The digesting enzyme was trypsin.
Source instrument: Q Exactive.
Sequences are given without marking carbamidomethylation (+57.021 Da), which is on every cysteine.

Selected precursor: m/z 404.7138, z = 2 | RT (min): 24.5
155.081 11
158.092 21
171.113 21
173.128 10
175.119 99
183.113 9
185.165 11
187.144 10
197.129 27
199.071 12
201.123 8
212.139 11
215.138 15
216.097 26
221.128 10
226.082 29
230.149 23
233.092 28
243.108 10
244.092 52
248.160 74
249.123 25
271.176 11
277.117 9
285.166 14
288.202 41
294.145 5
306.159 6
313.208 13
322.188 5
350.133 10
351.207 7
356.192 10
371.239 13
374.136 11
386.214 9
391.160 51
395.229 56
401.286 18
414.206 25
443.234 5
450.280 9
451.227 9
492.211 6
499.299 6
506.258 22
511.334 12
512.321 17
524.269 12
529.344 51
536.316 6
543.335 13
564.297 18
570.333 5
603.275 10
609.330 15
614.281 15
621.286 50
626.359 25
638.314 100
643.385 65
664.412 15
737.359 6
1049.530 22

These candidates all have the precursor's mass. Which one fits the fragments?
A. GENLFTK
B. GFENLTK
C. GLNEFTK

GLNEFTK, listed as C. b and y ions that find a matching peak: 3 for A, 1 for B and 5 for C.

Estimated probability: 95%
Peak assignments: b2 at 171.113; y2-H2O at 230.149; y2 at 248.160; NEF internal at 391.160; y3 at 395.229; NEFT internal at 492.211; y4-H2O at 506.258; y4 at 524.269; y5-NH3 at 621.286; y5 at 638.314